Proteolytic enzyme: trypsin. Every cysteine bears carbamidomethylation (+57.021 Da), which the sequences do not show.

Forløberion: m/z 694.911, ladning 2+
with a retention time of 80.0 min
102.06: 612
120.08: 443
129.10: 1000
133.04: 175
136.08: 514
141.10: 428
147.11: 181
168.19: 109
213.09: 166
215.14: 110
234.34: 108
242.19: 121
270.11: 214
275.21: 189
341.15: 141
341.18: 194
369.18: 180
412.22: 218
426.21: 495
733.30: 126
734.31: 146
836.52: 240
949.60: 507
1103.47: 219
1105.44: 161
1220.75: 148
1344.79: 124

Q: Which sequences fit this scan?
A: APDGVLTYIALKK [99%]

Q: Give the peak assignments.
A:
y1-H2O	129.10
imm. Y	136.08
a2	141.10
y1	147.11
int. PDG	270.11
y2	275.21
b4	341.15
int. PDGV	369.18
y7	836.52
y8	949.60
y11	1220.75

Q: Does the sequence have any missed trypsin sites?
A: No cut occurred after K12, so the count is 1.

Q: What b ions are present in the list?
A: b4.

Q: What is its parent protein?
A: RNA-binding protein KhpB N-terminal domain-containing protein (HPATCC43504_01599, A0AAD1G4L4, Helicobacter pylori), residues 226 to 238 (not unique: other genes encoding it, 34).